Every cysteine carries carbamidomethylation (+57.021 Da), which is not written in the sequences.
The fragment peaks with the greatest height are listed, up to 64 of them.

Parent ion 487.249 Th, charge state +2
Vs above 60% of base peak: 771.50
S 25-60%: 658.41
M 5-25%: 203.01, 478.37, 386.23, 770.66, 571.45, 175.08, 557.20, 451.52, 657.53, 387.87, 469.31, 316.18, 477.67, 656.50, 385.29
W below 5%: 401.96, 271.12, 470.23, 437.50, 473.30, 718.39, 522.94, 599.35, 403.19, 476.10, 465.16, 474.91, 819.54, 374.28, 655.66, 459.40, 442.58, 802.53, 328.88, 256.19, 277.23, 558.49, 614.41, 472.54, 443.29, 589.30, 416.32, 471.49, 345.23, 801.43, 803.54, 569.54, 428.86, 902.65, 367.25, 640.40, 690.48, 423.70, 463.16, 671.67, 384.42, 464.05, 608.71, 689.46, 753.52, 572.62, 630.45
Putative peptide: AMISWETK(+8.01)
Certainty: 99%
Modified residues: a heavy SILAC label on K8; Chemical formula: C37[13C]6H68N8[15N]2O13S; Monoisotopic mass: 972.4830 Da; Explained intensity: 59%; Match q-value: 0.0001; Species: Staphylococcus aureus
Peak assignments: 256.19 (y2+), 571.45 (y4+), 658.41 (y5+), 771.50 (y6+), 203.01 (b2+), 316.18 (b3+), 718.39 (b6+), 819.54 (b7+), 175.08 (a2+), 386.23 (y6++ or b4-NH3+), 478.37 (precursor-H2O++), 572.62 (y4+ isotope)

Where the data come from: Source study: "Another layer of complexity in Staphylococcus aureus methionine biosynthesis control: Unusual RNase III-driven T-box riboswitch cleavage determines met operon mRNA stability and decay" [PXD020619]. organism=Staphylococcus aureus subsp. aureus str. Newman. The digest was prepared with trypsin. Fragmentation method: CID. Fragment masses are of low resolution, good to about 0.5 m/z.